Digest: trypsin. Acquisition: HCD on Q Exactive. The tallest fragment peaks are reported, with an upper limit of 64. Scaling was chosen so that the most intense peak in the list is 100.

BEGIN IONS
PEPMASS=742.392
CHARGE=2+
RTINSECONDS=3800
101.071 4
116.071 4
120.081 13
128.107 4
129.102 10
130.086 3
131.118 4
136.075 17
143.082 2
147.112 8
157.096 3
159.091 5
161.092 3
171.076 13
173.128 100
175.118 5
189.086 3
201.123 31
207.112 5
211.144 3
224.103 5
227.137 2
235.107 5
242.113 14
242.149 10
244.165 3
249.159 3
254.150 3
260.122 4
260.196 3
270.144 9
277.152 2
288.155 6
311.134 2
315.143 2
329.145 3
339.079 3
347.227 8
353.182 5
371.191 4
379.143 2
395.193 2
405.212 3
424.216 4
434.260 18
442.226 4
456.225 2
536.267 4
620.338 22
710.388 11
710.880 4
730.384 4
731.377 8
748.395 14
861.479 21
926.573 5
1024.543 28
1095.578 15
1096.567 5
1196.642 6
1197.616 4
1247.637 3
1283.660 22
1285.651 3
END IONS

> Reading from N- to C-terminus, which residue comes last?
The residue is lysine (K).

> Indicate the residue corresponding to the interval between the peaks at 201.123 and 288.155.
For a gap of 87.032, the match is serine (S), with residue mass 87.032.

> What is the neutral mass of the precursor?
The m/z less the proton mass (1.00728), all multiplied by 2, is 1482.769 Da.

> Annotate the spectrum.
ion	m/z
Imm-Q	101.07
y(1)-H2O	129.10
y(1)-NH3	130.09
Imm-Y	136.08
y(1)	147.11
Imm-W	159.09
int ST-CO	161.09
int ST-H2O	171.08
a(2)	173.13
int ST	189.09
b(2)	201.12
int AY-CO	207.11
int AY	235.11
int STA-H2O	242.11
int LQ	242.15
int YL-CO	249.16
int STA	260.12
y(2)	260.20
b(3)-H2O	270.14
int YL	277.15
b(3)	288.16
int QW	315.14
y(3)	347.23
b(4)-H2O	371.19
int YLQ	405.21
y(4)	434.26
b(5)-H2O	442.23
y(5)	620.34
y(6)-H2O	730.38
y(6)-NH3	731.38
y(6)	748.40
y(7)	861.48
y(8)	1024.54
y(9)	1095.58
y(11)	1283.66

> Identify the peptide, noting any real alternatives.
SISTAYLQWSSLK
Conf.: 0.99
Other contenders: none

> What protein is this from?
Immunoglobulin heavy variable 5-10-1 (IGHV5-10-1, A0A0J9YXX1, Homo sapiens), residues 94 to 106; number of other genes with the same peptide: 1.

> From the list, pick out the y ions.
y1, y2, y3, y4, y5, y6, y7, y8, y9 and y11.

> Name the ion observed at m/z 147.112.
m/z 147.112 represents y(1), namely the last residue (K), charge 1+.

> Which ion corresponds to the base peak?
m/z 173.128 corresponds to a(2), i.e. the first 2 residues (SI), charge 1+, minus CO.